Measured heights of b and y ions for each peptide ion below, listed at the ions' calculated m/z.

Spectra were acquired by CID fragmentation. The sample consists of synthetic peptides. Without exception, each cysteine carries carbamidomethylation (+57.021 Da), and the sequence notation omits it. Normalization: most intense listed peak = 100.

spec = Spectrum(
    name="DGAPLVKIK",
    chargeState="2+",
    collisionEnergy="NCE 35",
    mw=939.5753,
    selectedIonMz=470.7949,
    ms2=[(794.477,9,"b8+"),(768.534,2,"y7+"),(697.497,100,"y6+"),(681.393,3,"b7+"),(600.444,9,"y5+"),(553.298,8,"b6+"),(487.360,10,"y4+"),(454.230,7,"b5+"),(413.281,47,"y8++"),(388.292,10,"y3+"),(384.771,14,"y7++"),(349.252,75,"y6++"),(341.146,2,"b4+"),(300.726,1,"y5++"),(260.197,6,"y2+"),(244.093,16,"b3+"),(173.056,16,"b2+"),(147.113,4,"y1+")]
)

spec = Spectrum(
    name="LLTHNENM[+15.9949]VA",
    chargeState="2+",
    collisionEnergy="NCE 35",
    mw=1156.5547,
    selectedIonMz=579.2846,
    ms2=[(969.446,20,"b8+"),(931.394,2,"y8+"),(830.346,2,"y7+"),(822.410,3,"b7+"),(708.367,4,"b6+"),(693.287,1,"y6+"),(534.761,100,"b9++"),(522.743,4,"y9++"),(485.227,61,"b8++"),(466.201,2,"y8++"),(465.282,2,"b4+"),(450.202,4,"y4+"),(336.159,1,"y3+"),(227.175,1,"b2+"),(189.123,4,"y2+")]
)

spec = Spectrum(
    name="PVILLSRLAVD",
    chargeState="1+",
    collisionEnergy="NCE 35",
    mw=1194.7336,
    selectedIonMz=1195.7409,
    ms2=[(1062.703,100,"b10+"),(963.635,22,"b9+"),(892.598,4,"b8+"),(886.536,2,"y8+"),(779.514,16,"b7+"),(773.452,1,"y7+"),(623.413,2,"b6+"),(536.381,4,"b5+"),(423.297,4,"b4+")]
)

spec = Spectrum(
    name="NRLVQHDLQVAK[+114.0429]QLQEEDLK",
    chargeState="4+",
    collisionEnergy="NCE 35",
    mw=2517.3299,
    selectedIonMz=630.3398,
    ms2=[(1203.659,1,"b10+"),(1104.591,1,"b9+"),(1018.524,2,"y16++"),(1002.510,5,"y8+"),(976.532,2,"b8+"),(954.495,3,"y15++"),(943.521,6,"b15++"),(885.965,9,"y14++"),(879.492,7,"b14++"),(874.452,15,"y7+"),(863.448,4,"b7+"),(828.452,11,"y13++"),(822.950,9,"b13++"),(791.415,6,"b19+++"),(771.910,6,"y12++"),(761.368,17,"y6+"),(758.921,15,"b12++"),(753.721,100,"b18+++"),(750.069,4,"y18+++"),(748.421,24,"b6+"),(715.378,11,"b17+++"),(712.375,2,"y17+++"),(707.880,9,"y11++"),(679.352,2,"y16+++"),(672.364,9,"b16+++"),(658.346,5,"y10++"),(637.852,18,"b11++"),(633.309,2,"y5+"),(622.828,8,"y9++"),(611.362,26,"b5+"),(602.333,80,"b10++"),(590.979,2,"y14+++"),(586.664,21,"b14+++"),(552.799,24,"b9++"),(548.969,6,"b13+++"),(514.942,3,"y12+++"),(506.283,4,"b12+++"),(504.266,5,"y4+"),(501.759,5,"y8++"),(488.770,8,"b8++"),(483.304,6,"b4+"),(439.233,2,"y10+++"),(437.729,2,"y7++"),(432.228,26,"b7++"),(425.570,2,"b11+++"),(401.891,2,"b10+++"),(384.235,3,"b3+"),(381.187,2,"y6++"),(375.224,4,"y3+"),(374.714,7,"b6++"),(288.488,2,"b7+++"),(271.151,2,"b2+"),(260.197,20,"y2+"),(252.637,1,"y4++"),(242.156,6,"b4++")]
)

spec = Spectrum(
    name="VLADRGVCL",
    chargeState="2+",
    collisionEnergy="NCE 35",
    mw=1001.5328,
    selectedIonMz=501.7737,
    ms2=[(903.472,4,"y8+"),(871.445,12,"b8+"),(790.388,100,"y7+"),(719.350,12,"y6+"),(711.415,66,"b7+"),(612.346,3,"b6+"),(604.324,3,"y5+"),(555.325,5,"b5+"),(452.239,9,"y8++"),(448.222,3,"y4+"),(436.226,65,"b8++"),(399.224,3,"b4+"),(395.697,5,"y7++"),(391.201,4,"y3+"),(356.211,1,"b7++"),(306.677,5,"b6++"),(292.133,47,"y2+"),(284.197,4,"b3+"),(213.160,28,"b2+")]
)

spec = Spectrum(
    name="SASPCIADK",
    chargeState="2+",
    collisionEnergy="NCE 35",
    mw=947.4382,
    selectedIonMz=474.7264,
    ms2=[(802.340,2,"b8+"),(790.376,78,"y7+"),(703.344,73,"y6+"),(687.313,3,"b7+"),(616.276,4,"b6+"),(606.292,2,"y5+"),(446.261,3,"y4+"),(395.692,100,"y7++"),(352.176,17,"y6++"),(333.177,5,"y3+"),(262.140,3,"y2+"),(246.108,25,"b3+"),(159.076,20,"b2+")]
)